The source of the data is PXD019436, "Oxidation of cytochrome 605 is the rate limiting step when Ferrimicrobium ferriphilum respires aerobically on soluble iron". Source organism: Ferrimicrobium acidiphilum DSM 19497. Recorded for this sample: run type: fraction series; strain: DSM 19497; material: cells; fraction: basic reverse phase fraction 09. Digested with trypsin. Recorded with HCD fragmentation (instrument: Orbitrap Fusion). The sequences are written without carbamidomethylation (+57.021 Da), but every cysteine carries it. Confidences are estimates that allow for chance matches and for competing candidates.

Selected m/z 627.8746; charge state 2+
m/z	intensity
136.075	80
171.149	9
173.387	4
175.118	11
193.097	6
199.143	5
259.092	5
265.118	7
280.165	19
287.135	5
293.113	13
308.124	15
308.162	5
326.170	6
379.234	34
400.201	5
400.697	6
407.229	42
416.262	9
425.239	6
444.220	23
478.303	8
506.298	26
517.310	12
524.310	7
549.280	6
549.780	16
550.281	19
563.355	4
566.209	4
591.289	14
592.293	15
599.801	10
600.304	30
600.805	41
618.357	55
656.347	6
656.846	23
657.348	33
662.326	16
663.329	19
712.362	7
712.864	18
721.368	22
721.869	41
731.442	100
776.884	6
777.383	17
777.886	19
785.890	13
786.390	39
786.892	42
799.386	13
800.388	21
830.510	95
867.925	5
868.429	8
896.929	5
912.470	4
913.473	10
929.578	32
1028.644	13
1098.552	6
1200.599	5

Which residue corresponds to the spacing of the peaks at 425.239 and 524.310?
Gap of 99.071 observed, consistent with residue mass 99.068 for valine (V).

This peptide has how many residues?
12 residues in total.

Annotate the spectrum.
y1+ 175.118; b3-H2O+ 308.162; b3+ 326.170; b4-H2O+ 407.229; y4+ 416.262; b4+ 425.239; b5-H2O+ 506.298; y5+ 517.310; b5+ 524.310; y11++ 563.355; y6+ 618.357; y7+ 731.442; y8+ 830.510; y9+ 929.578; y10+ 1028.644

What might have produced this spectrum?
* EPVVVITTGALR (0.99)
Likely co-fragmented peptide: SGYEELTGQLHAFPGDR/3 at m/z 626.30, with b3+ 308.124; y4+ 444.220; b5+ 566.209; y5+ 591.289; y6+ 662.326; y7+ 799.386; y8+ 912.470